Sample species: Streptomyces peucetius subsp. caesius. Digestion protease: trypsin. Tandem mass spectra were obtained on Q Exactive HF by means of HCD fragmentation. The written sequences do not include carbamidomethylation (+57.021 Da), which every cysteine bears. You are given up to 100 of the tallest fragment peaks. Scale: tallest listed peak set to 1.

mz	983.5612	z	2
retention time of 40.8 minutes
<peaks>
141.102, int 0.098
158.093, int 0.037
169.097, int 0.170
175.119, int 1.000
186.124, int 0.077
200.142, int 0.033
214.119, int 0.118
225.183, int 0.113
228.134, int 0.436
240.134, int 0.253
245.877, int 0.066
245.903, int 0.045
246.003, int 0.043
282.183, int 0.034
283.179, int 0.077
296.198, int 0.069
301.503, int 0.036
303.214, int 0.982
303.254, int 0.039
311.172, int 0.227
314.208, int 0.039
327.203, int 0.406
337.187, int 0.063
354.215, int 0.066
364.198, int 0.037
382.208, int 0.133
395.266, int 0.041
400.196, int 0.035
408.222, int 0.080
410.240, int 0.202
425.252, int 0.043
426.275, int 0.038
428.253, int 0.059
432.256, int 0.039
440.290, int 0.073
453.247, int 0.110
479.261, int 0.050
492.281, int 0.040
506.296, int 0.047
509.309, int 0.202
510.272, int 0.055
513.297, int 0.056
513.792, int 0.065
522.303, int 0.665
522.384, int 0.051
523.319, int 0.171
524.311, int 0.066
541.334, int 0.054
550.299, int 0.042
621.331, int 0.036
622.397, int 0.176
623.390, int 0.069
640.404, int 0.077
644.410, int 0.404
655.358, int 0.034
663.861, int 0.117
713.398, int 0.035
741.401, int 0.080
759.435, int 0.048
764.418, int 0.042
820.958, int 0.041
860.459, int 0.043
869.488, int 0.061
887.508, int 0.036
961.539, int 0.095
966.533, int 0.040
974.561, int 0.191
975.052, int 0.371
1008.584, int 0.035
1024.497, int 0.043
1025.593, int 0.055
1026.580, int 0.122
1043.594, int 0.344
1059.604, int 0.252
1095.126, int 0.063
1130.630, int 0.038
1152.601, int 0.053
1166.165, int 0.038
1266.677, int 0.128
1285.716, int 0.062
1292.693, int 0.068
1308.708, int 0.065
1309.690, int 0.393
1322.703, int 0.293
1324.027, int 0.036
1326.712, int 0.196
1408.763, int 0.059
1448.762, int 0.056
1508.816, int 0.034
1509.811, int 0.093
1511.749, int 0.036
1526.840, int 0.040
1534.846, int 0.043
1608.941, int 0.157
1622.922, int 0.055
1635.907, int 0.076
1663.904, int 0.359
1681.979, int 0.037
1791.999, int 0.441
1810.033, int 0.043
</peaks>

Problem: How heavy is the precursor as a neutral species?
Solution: Using (m/z − 1.00728) × 2, the mass is 1965.108 Da.

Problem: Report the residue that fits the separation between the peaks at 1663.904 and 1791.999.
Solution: A gap of 128.095 fits lysine (K), residue mass 128.095.

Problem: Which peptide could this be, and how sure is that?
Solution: INVLTVPADQRDVLEKR - high

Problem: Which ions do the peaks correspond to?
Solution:
- y1+ +R, 175.119
- y2+ +K, 303.214
- y3+ +E, 432.256
- y5+ +VL, 644.410
- y6+ +D, 759.435
- y8+ +QR, 1043.594
- y8++, 522.303
- y11+ +PAD, 1326.712
- y11++, 663.861
- y12++ +V, 713.398
- y13+ +T, 1526.840
- b2+ +IN, 228.134
- b3+ +V, 327.203
- b4+ +L, 440.290
- b5+ +T, 541.334
- b6+ +V, 640.404
- b12+, 1322.703
- b15+ +VLE, 1663.904
- b16+ +K, 1791.999
- y1-NH3+, 158.093
- y8-H2O+, 1025.593
- y8-NH3+, 1026.580
- y8-H2O++, 513.297
- y8-NH3++, 513.792
- y11-H2O+, 1308.708
- y11-NH3+, 1309.690
- y12-NH3+, 1408.763
- y13-H2O+, 1508.816
- y13-NH3+, 1509.811
- b5-H2O+, 523.319
- b5-NH3+, 524.311
- b6-H2O+, 622.397
- a2+, 200.142
- a15+, 1635.907
- prec-H2O++, 974.561
- prec-NH3++, 975.052
- int PA-CO, 141.102
- int PA, 169.097
- int NV-CO, 186.124
- int NV, 214.119
- int VLT-H2O, 296.198
- int VLT, 314.208
- int DQR, 400.196
- int NVLT, 428.253

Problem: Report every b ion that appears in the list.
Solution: b2, b3, b4, b5, b6, b12, b15 and b16.

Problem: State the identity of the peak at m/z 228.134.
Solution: m/z 228.134, ion b2+, the first 2 residues (IN), charge 1+.

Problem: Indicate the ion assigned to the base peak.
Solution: m/z 175.119 is y1+: the last residue (R), charge 1+.

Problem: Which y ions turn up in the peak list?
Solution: y1, y2, y3, y5, y6, y8, y11, y12 and y13.